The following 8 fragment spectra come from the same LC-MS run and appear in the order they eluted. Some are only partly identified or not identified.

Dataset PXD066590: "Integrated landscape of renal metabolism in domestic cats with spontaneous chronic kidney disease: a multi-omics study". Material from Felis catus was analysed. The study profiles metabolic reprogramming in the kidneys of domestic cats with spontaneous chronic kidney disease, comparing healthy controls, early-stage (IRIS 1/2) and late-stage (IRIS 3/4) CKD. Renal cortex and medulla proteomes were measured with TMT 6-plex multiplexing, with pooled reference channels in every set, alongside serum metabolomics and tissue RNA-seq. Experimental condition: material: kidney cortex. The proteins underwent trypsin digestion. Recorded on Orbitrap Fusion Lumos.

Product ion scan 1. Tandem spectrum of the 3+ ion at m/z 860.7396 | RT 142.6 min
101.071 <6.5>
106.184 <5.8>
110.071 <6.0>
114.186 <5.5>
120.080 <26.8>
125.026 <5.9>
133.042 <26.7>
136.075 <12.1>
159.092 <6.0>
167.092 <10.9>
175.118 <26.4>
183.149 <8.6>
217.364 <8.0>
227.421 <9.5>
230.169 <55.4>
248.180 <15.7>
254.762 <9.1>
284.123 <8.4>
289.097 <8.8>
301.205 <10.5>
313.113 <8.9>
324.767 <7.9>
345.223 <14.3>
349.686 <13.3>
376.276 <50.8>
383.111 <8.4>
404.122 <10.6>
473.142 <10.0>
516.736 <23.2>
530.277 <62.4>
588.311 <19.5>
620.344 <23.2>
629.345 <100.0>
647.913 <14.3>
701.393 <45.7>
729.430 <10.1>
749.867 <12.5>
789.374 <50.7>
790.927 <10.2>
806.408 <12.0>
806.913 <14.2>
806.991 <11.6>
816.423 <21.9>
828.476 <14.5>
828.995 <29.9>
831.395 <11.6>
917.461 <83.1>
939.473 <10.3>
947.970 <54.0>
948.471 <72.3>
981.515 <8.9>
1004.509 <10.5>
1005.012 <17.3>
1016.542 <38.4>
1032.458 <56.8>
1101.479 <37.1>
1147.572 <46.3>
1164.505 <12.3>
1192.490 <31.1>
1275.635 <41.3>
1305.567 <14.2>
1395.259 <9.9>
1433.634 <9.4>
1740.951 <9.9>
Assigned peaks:
  629.345 b5
  917.461 y8
  530.277 b4
  1032.458 b8
  230.169 whole tag
  789.374 b6
  1147.572 y10
  701.393 y6
  1275.635 y11
  1016.542 y9
  1192.490 b9
  133.042 Imm-C(cam)
  175.118 y1
  816.423 y7
  588.311 y5
  345.223 y3
  1305.567 b10
  404.122 int C[+57.0215]QD
  301.205 b1
  1433.634 b11
  289.097 int C[+57.0215]Q
  101.071 Imm-Q
Proposed peptide: [+229.1629]-AGGDVC[+57.0215]QDC[+57.0215]IQMVTDIQN[+0.9840]AVR (0.90); [+229.1629]-AGGDVC[+57.0215]QDC[+57.0215]IQMVTDIQ[+0.9840]NAVR (0.05)
Share of listed intensity explained: 54%
Cleavages seen: 15 of 20
Protein: Prosaposin (PSAP, A0ABI7YHN0)
Species: Felis catus
Order taken from the database: G2-D4, Q7-D8, Q17-N18, A19-V20

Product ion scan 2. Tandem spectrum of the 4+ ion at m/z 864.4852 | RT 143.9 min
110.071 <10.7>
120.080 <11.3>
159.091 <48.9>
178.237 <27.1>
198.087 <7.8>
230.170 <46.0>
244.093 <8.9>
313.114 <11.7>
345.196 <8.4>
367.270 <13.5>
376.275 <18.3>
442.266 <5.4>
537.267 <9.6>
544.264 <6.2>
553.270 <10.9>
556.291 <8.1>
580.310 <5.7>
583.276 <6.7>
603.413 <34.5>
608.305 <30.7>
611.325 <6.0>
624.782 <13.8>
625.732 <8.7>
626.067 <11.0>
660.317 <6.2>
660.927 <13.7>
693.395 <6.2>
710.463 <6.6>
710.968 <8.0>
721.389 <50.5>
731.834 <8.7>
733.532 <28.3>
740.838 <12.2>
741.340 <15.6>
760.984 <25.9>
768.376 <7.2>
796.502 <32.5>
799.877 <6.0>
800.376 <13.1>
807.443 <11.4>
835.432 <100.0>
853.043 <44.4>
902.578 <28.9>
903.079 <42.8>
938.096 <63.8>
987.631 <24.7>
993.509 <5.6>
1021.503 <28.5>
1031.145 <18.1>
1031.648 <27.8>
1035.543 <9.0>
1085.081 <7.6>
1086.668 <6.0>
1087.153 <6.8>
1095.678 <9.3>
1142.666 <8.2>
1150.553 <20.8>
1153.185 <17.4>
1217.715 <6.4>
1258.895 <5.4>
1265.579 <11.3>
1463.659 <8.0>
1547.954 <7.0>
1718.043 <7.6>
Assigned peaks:
  835.432 b5
  938.096 y11++
  721.389 b4
  159.091 Imm-W
  230.170 whole tag
  853.043 y9++
  903.079 y10++ 13C
  603.413 y4++
  796.502 y8++
  608.305 b3
  902.578 y10++
  1021.503 b6
  733.532 y2
  1031.648 y13++ 13C
  760.984 y7++
  987.631 y12++
  1150.553 b7
  376.275 y1
  1031.145 y13++
  660.927 y5++
  367.270 y2++
  120.080 Imm-F
  1265.579 b8
  626.067 y11+++ 13C
  537.267 b2
  244.093 int DQ
  625.732 y11+++
  710.968 y6++ 13C
  710.463 y6++
  693.395 a4
  1086.668 y14-NH3++
  580.310 a3
  993.509 a6
Proposed peptide: [+229.1629]-FC[+57.0215]ALNWEDQSVAVLATVDK[+229.1629]DK[+229.1629]K[+229.1629] with an M+1 precursor (0.95)
Share of listed intensity explained: 74%
Cleavages seen: 19 of 21
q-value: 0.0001
Protein: Regucalcin (RGN, A0ABI7W8U4)
Species: Felis catus
Order taken from the database: F1-C2, K19-D20

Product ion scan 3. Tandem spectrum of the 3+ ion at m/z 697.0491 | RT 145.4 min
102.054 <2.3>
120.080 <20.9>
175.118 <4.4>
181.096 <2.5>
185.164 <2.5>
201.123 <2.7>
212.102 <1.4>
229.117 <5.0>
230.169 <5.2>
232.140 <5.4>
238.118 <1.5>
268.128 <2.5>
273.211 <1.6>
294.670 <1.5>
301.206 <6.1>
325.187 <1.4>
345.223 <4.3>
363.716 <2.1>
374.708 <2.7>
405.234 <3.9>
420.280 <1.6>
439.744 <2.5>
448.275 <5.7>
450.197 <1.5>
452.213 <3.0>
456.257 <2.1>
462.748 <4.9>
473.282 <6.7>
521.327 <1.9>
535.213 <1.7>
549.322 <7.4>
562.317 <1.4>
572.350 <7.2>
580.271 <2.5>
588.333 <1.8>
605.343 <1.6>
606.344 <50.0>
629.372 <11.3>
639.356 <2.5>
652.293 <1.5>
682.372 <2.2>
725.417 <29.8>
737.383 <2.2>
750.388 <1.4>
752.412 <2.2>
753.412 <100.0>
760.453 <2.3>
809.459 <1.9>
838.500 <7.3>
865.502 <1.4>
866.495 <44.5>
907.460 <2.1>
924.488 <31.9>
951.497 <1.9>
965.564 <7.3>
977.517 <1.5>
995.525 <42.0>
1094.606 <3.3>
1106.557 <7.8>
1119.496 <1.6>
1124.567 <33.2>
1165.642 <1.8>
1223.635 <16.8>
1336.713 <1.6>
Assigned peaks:
  753.412 b5
  606.344 b4
  866.495 b6
  995.525 y10
  1124.567 y11
  924.488 y9
  725.417 a5
  120.080 Imm-F
  1223.635 y12
  629.372 y6
  1106.557 y11-H2O
  549.322 b3
  838.500 a6
  965.564 b7
  572.350 y5
  473.282 y4
  301.206 b1
  448.275 b2
  232.140 y2
  230.169 whole tag
  229.117 int VE
  462.748 y9++
  175.118 y1
  345.223 y3
  405.234 y8++
  1094.606 b8
  201.123 int VE-CO
  181.096 int T[-18.0106]P
  102.054 Imm-E
  907.460 y9-NH3
  456.257 y4-NH3
  363.716 y7++
  809.459 y8
  521.327 a3
  588.333 b4-H2O
  1165.642 b9
  420.280 a2
  273.211 a1
  1336.713 y13
  977.517 y10-H2O
  238.118 int T[-18.0106]PG
Proposed peptide: [+229.1629]-AFTGFIVEADT[-18.0106]PGVQIGR (0.80); [+229.1629]-AFTGFIVEAD[-18.0106]TPGVQIGR (0.05)
Protein: Medium-chain specific acyl-CoA dehydrogenase, mitochondrial (ALDH1A3, A0ABI7Y1A1)
Species: Felis catus

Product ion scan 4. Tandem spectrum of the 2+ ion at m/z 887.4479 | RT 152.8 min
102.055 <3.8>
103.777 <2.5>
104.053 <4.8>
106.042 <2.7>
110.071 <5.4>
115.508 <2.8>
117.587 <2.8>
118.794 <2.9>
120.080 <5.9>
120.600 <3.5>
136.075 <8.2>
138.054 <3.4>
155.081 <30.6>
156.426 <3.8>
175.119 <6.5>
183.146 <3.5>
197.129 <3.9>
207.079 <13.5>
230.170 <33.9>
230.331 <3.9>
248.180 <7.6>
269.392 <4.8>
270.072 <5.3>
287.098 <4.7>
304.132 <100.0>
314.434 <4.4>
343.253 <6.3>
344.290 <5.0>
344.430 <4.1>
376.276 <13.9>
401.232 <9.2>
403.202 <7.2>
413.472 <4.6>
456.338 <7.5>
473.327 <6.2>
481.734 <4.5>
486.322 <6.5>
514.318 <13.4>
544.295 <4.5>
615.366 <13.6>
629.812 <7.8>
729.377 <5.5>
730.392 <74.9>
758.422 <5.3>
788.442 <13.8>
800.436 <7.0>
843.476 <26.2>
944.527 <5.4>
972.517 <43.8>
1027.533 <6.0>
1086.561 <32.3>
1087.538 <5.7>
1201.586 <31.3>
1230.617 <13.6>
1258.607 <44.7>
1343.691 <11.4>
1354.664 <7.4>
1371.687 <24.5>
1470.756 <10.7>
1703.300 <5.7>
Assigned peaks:
  304.132 y3
  730.392 b5
  1258.607 b10
  972.517 b7
  230.170 whole tag
  1086.561 b8
  1201.586 b9
  155.081 int PG
  843.476 b6
  1371.687 b11
  1230.617 a10
  615.366 b4
  207.079 y2
  514.318 b3
  1343.691 a11
  1470.756 b12
  401.232 b2
  1354.664 b11-NH3
  403.202 y4
  486.322 a3
  944.527 a7
  104.053 Imm-M
  287.098 int NN[+0.9840]G
  197.129 int VP
  102.055 Imm-E
Proposed peptide: [+229.1629]-GNLTDLENN[+0.9840]GIVPGM (0.95)
Share of listed intensity explained: 75%
Cleavages seen: 12 of 14
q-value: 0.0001
Protein: 4-hydroxyphenylpyruvate dioxygenase (HPD, A0ABI7Z1G3)
Species: Felis catus
Order taken from the database: G1-N2, G14-M15

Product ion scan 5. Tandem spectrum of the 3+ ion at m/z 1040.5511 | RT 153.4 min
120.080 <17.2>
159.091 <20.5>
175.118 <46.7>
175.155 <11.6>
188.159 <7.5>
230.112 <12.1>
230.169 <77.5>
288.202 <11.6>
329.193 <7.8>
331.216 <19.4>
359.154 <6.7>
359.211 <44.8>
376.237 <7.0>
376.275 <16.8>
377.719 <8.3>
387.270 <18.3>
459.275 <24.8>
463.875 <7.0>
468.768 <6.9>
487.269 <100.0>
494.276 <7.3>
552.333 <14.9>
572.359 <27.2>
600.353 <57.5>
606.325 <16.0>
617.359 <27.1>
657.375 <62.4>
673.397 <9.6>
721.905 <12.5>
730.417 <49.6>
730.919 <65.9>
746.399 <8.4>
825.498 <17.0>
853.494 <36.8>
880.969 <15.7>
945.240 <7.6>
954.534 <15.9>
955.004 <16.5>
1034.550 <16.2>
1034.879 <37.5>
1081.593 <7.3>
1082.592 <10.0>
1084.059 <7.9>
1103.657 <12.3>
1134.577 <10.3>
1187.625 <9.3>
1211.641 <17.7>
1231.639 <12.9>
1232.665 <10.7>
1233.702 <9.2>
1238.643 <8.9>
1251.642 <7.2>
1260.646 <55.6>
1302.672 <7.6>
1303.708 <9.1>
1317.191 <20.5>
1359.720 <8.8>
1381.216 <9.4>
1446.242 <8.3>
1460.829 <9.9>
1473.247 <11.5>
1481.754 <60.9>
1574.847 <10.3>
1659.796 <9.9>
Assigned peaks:
  487.269 b2
  230.169 whole tag
  730.919 y10++ 13C
  657.375 b4
  600.353 b3
  730.417 y10++
  175.118 y1
  359.211 b1
  1034.879 parent-NH3+++ 13C
  853.494 b6
  572.359 a3
  617.359 y5
  459.275 a2
  159.091 Imm-W
  331.216 a1
  387.270 y3
  1211.641 b9
  120.080 Imm-F
  825.498 a6
  1034.550 parent-NH3+++
  954.534 b7
  880.969 y12++
  552.333 y7++
  1231.639 y18++
  721.905 y10-NH3++
  1103.657 y7
  230.112 int TQ
  288.202 y2
  1574.847 y11
  1082.592 b8
  673.397 y9++
  746.399 y6
  1251.642 b17++
  359.154 int TQE
Proposed peptide: [+229.1629]-EQIGPVTQEFWDNLEK[+229.1629]ETEVLR with an M+1 precursor (0.75); [+229.1629]-EQIGPVTQEFWDN[+0.9840]LEK[+229.1629]ETEVLR (0.05)

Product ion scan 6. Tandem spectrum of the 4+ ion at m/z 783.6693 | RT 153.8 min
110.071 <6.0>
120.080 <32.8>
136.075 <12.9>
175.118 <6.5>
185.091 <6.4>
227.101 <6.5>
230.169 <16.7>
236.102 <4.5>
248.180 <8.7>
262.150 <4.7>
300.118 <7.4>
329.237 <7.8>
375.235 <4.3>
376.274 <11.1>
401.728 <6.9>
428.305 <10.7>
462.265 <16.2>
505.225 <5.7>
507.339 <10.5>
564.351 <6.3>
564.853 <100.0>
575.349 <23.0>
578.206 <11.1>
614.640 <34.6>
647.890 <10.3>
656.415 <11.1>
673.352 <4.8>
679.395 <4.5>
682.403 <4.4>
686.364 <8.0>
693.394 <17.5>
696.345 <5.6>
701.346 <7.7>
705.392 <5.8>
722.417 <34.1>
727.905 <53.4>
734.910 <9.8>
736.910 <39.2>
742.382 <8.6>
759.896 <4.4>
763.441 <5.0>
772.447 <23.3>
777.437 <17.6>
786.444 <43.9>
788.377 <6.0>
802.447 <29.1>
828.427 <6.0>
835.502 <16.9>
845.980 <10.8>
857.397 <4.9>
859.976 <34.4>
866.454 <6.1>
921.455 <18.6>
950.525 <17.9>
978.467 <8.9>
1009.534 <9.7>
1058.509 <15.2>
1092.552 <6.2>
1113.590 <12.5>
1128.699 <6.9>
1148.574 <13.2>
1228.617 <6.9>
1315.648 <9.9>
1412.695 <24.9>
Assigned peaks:
  564.853 b6++
  727.905 b9-H2O++
  786.444 b10++
  736.910 b9++
  859.976 b11++
  722.417 y6
  120.080 Imm-F
  1412.695 y12
  575.349 y5
  950.525 y8
  777.437 b10-H2O++
  693.394 b8++
  835.502 y7
  230.169 whole tag
  462.265 y4
  1148.574 b16++
  136.075 Imm-Y
  1113.590 y9
  578.206 int PSDYD
  656.415 b4
  428.305 b2
  507.339 b5++
  1315.648 y11
  1009.534 b14++
  329.237 b1
  300.118 int PSD
  1128.699 b6
  1228.617 y10
  175.118 y1
  185.091 int PS
  705.392 y6-NH3
  262.150 y2
  375.235 y3
Proposed peptide: [+229.1629]-VVLDK[+229.1629]DPC[+57.0215]SVFPSDYDLFISLSR with an M+1 precursor (0.99)
Share of listed intensity explained: 68%
Cleavages seen: 20 of 22
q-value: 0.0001
Protein: ADP-ribosyl cyclase/cyclic ADP-ribose hydrolase (BST1, A0ABI7YJ19)
Species: Felis catus
Order taken from the database: L3-D4, P7-C8

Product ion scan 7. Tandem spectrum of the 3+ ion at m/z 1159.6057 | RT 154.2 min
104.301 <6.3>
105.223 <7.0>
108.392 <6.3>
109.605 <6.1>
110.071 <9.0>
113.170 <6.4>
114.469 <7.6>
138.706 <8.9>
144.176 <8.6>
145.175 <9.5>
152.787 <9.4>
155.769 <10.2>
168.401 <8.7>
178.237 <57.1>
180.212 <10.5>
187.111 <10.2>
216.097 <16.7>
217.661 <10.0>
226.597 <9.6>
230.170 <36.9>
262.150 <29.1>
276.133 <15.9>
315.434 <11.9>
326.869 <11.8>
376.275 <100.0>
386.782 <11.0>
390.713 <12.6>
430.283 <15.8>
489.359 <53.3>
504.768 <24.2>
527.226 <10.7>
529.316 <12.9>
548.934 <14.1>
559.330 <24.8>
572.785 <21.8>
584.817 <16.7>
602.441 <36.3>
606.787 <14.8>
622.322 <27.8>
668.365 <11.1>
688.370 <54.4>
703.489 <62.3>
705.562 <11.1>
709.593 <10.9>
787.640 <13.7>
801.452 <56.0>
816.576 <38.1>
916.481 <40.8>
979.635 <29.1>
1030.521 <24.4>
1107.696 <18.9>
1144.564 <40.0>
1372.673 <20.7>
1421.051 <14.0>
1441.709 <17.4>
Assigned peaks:
  376.275 y1
  703.489 y4
  801.452 b5
  688.370 b4
  489.359 y2
  916.481 b6
  1144.564 b8
  816.576 y5
  230.170 whole tag
  602.441 y3
  979.635 y6
  559.330 b3
  1030.521 b7
  1372.673 b10
  1107.696 y7
  1441.709 b11-H2O
  216.097 int SQ
  276.133 int FQ
  430.283 b2
Proposed peptide: [+229.1629]-SIEELN[+0.9840]NNVESVSQSSSSTFQYITLLK[+229.1629] (0.98)
Share of listed intensity explained: 59%
Cleavages seen: 15 of 26
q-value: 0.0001
Protein: Fibrinogen beta chain (FGB, A0ABI7Z0Z5)
Species: Felis catus
Order taken from the database: S1-I2, V9-E10, S11-F20

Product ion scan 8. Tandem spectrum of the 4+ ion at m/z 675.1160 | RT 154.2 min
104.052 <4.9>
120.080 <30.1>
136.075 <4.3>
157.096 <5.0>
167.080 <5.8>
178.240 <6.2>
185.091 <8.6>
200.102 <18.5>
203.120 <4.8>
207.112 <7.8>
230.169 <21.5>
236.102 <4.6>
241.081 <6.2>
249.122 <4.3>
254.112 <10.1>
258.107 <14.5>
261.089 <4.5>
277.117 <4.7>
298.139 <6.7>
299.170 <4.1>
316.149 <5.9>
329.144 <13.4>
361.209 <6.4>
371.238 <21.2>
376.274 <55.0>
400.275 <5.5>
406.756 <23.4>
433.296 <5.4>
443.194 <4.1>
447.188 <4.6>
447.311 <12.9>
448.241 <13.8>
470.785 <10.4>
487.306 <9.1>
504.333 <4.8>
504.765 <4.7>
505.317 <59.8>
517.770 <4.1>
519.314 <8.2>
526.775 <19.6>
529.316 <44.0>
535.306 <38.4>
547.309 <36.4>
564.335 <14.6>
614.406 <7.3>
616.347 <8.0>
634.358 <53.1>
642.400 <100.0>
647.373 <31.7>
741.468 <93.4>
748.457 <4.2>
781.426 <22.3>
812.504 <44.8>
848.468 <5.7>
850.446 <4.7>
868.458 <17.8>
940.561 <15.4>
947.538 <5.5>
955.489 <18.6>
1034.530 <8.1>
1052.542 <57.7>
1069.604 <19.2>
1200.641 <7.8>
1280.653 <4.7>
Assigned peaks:
  642.400 b4
  741.468 b5
  505.317 y2
  1052.542 y7
  376.274 y1
  634.358 y3
  812.504 b6
  529.316 b3
  120.080 Imm-F
  781.426 y4
  230.169 whole tag
  526.775 y7++
  1069.604 b8
  955.489 y6
  200.102 int AQ
  868.458 y5
  940.561 b7
  258.107 int QE
  329.144 int AQE
  487.306 y2-H2O
  185.091 int PS
  1034.530 y7-H2O
  616.347 y3-H2O
  614.406 a4
  298.139 int VTD-H2O
  316.149 int VTD
  167.080 int PS-H2O
  400.275 b2
  157.096 int PS-CO
  104.052 Imm-M
  277.117 int FE
  1280.653 y9
  850.446 y5-H2O
  249.122 int FE-CO
  299.170 int VAQ
  517.770 y7-H2O++
Proposed peptide: [+229.1629]-AVEIVAQEM[+15.9949]VTDLPSSFEEK[+229.1629] with an M+1 precursor (0.90)
Share of listed intensity explained: 72%
Cleavages seen: 15 of 19
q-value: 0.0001
Protein: Sterol carrier protein 2 (SCP2, A0ABI7ZBT2)
Species: Felis catus
Order taken from the database: A1-V2, M9-T11, D12-L13